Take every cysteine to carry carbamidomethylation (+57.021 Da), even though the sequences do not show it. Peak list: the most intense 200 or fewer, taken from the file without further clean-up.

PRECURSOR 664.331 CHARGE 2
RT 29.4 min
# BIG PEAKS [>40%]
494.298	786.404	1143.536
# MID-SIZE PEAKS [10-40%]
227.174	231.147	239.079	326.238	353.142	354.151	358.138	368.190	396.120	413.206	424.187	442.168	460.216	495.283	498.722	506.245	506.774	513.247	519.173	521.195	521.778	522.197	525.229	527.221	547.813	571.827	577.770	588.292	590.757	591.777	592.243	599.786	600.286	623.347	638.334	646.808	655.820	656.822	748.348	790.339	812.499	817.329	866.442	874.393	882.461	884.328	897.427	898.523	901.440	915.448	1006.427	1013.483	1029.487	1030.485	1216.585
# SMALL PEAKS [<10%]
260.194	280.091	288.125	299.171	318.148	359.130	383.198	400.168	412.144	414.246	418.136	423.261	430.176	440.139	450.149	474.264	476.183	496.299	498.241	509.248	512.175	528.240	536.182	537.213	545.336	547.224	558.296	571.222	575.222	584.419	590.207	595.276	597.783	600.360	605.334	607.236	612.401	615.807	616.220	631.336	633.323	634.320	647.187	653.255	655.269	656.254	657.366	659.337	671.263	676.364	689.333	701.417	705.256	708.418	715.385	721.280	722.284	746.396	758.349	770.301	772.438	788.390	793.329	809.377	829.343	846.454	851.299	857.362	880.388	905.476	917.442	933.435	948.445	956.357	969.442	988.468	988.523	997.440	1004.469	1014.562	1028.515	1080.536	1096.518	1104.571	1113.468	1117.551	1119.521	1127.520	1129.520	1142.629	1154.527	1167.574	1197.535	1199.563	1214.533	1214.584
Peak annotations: 786.40 y_6 | 1143.54 y_9 | 494.30 y_4 | 623.35 y_5 | 915.45 y_7 | 358.14 internal NNE | 525.23 b_5-NH3 | 506.25 y_8-H2O 2+ | 1029.49 y_8 | 655.82 precursor-NH3 2+ | 817.33 b_7-NH3 | 897.43 y_7-H2O | 605.33 y_5-H2O | 1197.54 y_10-NH3 | 1214.58 y_10 | 299.17 b_3 | 423.26 y_3 | 260.19 y_2
Suggested sequence: IANNEYEAYLK
Assignment confidence: 99%
Calculated mass: 1326.6456 Da | Share of listed intensity explained: 27% | Backbone bonds with an ion: 9 of 10 | Residues whose order the peaks leave open: L10-K11

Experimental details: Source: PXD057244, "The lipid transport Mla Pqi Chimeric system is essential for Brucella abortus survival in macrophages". The analysed material came from Brucella abortus. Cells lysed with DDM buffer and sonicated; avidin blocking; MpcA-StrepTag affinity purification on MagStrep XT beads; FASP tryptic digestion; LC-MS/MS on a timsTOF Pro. Experimental condition: material: cell lysate; extract: Strep-tag affinity pull-down of MpcA (MagStrep XT beads). The protein sample was treated with trypsin for digestion. Instrument for these spectra: timsTOF Pro.